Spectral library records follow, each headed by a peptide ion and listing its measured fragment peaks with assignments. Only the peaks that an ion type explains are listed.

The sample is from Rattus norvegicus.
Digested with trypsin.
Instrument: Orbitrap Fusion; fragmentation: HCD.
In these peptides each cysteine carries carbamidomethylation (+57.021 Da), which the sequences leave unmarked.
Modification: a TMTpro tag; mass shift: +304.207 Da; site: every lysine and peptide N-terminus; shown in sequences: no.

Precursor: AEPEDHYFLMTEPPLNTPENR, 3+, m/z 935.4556
136.0757 (7) = Imm-Y
175.1189 (5) = y1
289.1617 (10) = y2
342.1293 (6) = internal-PED
376.2516 (6) = b1
422.2395 (4) = internal-PPLN
483.2356 (5) = b6-H2O^2
492.2411 (100) = b6^2
498.2301 (6) = y4-NH3
505.2940 (26) = b2
515.2570 (11) = y4
519.2720 (12) = y9^2
523.2874 (4) = internal-PPLNT
564.7671 (4) = b7-H2O^2
573.7726 (54) = b7^2
616.3051 (5) = y5
647.3068 (39) = b8^2
703.8486 (17) = b9^2
730.3474 (5) = y6
731.3892 (10) = b4
810.8878 (5) = b11-H2O^2
811.3887 (7) = b11-H2O^2 M+1
846.4158 (62) = b5
940.4843 (9) = y8
983.4750 (8) = b6
1020.5122 (8) = y9-NH3
1037.5366 (60) = y9
1166.5791 (7) = y10
1267.6270 (12) = y11
1398.6658 (9) = y12
1511.7531 (4) = y13
1512.7540 (6) = y13 M+1
1658.8182 (4) = y14
1659.8232 (5) = y14 M+1
Confidence in the match: 99%